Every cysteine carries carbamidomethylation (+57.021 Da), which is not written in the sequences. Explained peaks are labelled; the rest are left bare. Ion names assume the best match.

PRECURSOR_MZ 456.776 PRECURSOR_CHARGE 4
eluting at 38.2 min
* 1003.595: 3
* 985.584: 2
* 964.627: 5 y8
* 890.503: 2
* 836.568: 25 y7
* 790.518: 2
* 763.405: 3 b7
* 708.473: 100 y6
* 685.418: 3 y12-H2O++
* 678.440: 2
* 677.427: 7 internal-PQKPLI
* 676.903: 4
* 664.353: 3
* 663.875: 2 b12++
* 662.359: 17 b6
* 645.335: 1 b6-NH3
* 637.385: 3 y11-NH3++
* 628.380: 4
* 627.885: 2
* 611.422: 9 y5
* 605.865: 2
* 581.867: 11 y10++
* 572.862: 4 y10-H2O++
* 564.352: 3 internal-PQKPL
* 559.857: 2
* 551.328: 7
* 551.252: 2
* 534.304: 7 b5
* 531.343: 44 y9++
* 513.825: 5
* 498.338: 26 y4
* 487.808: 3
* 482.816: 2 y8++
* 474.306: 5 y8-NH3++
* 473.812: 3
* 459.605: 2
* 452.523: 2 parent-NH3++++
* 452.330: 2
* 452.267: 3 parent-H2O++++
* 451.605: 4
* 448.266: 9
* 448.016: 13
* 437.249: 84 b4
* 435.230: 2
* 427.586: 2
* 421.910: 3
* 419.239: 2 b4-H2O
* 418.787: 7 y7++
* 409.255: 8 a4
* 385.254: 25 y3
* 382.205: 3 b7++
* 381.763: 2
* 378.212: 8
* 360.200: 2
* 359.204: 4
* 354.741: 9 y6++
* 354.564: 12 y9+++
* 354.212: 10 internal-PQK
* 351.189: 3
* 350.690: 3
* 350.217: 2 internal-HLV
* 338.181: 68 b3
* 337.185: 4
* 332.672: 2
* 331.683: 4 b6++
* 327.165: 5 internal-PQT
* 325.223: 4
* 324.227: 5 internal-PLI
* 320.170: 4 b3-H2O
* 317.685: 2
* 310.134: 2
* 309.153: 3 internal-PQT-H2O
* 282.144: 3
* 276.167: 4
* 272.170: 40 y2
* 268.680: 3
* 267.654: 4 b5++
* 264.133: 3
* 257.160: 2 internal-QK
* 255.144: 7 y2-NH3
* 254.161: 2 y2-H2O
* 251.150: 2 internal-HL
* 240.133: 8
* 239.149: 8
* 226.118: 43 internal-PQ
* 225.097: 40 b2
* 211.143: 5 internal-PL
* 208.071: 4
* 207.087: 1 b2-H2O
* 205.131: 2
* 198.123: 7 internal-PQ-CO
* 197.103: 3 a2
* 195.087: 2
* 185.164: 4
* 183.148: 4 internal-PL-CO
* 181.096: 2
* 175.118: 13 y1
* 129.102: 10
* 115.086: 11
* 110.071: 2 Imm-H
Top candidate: SHLVPQTPQKPLIIPR, 99%
Molecular formula: C84H142N24O21
Source protein: Leucine-rich repeat transmembrane neuronal protein 4 (LRRTM4, Q86VH4)
Location: 371-386
Species: Homo sapiens
Order not fixed by the main ion series: S1-H2

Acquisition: The origin of the sample is Homo sapiens. The proteins underwent trypsin digestion. MS/MS fragmentation: HCD.